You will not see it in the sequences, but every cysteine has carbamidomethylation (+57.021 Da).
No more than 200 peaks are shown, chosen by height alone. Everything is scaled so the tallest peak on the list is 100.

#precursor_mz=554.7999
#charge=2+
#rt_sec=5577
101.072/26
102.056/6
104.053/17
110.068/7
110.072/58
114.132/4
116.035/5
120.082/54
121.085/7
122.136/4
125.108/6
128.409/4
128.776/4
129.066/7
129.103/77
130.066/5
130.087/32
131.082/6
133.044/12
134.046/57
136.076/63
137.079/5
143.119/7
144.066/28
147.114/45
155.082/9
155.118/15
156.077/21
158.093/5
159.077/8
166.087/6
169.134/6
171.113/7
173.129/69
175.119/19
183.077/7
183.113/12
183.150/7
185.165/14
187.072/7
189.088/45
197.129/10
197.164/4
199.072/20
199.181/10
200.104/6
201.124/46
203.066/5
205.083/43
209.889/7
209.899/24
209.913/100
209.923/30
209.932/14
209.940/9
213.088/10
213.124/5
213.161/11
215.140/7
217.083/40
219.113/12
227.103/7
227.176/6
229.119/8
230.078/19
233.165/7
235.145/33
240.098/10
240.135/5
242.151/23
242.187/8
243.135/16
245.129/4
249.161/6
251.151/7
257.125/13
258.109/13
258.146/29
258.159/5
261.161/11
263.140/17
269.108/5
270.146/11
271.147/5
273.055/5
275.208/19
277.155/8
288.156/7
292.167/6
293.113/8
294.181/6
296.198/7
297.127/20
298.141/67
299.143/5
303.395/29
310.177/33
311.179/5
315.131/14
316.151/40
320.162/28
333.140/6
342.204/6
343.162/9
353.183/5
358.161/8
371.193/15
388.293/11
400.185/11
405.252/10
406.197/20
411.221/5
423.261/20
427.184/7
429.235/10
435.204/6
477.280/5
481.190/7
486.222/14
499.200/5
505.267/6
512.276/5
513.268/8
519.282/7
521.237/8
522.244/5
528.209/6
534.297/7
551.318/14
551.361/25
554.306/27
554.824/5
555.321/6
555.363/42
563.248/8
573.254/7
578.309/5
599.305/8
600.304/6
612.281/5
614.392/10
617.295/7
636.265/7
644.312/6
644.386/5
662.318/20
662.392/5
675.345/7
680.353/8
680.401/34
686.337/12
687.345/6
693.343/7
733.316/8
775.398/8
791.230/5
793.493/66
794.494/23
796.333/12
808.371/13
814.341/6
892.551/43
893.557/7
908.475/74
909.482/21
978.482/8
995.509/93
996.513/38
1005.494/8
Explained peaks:
y1: 147.11
y2: 310.18
y3: 423.26
y4: 551.32
y7: 908.48
y8: 995.51
b2: 201.12
b3: 316.15
b4: 429.24
b6: 686.34
y1-H2O: 129.10
y1-NH3: 130.09
y2-H2O: 292.17
y3-H2O: 405.25
y4-NH3: 534.30
y8-NH3: 978.48
b2-H2O: 183.11
b3-H2O: 298.14
b4-H2O: 411.22
a2: 173.13
a3: 288.16
int LEQ-H2O: 353.18
int DLE: 358.16
int LEQ: 371.19
int DLEQ: 486.22
imm(Q): 101.07
imm(E): 102.06
imm(Y): 136.08
imm(Y) isotope: 137.08
b3-H2O isotope: 299.14
y2 isotope: 311.18
b6 isotope: 687.35
y7 isotope: 909.48
y8 isotope: 996.51
What it could be:
1) LSDLEQLYK - 99%
Modified residues: none; Chemical formula: C50H81N11O17; Precursor mass error: +3.7 ppm; Share of listed intensity explained: 33%; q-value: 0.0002; Protein match: NADH dehydrogenase [ubiquinone] 1 alpha subcomplex subunit 10, mitochondrial (ND-42, P91929); Taxon: Drosophila melanogaster; Observed mass: 1107.585 Da; Peptide ends: one end was not made by the enzyme; Order not fixed by the main ion series: none

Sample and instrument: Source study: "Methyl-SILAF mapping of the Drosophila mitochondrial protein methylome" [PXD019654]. The sample comes from Drosophila melanogaster. The enzyme used for digestion was trypsin. Fragmentation type: HCD.